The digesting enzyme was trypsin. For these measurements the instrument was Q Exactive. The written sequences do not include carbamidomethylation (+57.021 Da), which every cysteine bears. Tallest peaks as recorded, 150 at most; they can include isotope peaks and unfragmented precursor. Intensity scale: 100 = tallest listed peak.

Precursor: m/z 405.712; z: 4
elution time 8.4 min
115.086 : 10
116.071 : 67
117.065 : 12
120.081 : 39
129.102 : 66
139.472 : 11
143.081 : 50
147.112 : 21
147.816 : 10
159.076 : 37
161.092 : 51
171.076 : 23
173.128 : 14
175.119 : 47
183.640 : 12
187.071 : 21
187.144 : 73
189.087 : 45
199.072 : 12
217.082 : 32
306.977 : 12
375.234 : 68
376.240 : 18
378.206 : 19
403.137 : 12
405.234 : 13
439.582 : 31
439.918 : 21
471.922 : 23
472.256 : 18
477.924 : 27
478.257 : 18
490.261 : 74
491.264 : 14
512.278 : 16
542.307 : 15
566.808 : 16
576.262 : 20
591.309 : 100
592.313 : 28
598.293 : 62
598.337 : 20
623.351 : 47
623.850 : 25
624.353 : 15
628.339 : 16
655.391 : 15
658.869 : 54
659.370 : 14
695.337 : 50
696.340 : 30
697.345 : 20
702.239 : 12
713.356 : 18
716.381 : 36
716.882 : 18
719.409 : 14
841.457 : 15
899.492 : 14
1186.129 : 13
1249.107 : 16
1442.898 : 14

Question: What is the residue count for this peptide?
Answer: 14 residues.

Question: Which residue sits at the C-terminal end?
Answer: That is arginine (R).

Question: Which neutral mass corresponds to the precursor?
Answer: 1618.819 Da [(m/z − 1.00728) × 4].

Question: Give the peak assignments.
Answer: 175.12 [y1] | 375.23 [y3] | 490.26 [y4] | 591.31 [y5] | 719.41 [y6] | 566.81 [y9(2+)] | 378.21 [y9(3+)] | 623.35 [y10(2+)] | 658.87 [y11(2+)] | 439.58 [y11(3+)] | 716.38 [y12(2+)] | 477.92 [y12(3+)] | 189.09 [b2] | 171.08 [b2-18] | 161.09 [a2] | 159.08 [internal DA-28] | 187.07 [internal DA] | 199.07 [internal TD-18] | 217.08 [internal TD] | 542.31 [internal RQEK] | 376.24 [y3 isotope] | 439.92 [y11(3+) isotope] | 478.26 [y12(3+) isotope] | 491.26 [y4 isotope] | 592.31 [y5 isotope] | 623.85 [y10(2+) isotope] | 624.35 [y10(2+) 2nd isotope] | 659.37 [y11(2+) isotope] | 716.88 [y12(2+) isotope]

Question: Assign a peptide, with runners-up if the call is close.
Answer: STDALRQEKTDTVR - 0.99

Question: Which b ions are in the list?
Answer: b2.

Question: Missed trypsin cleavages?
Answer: The sequence shows 2: after R6 and K9.

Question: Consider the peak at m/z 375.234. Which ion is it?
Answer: m/z 375.234 is y3: the last 3 residues (TVR), charge 1+.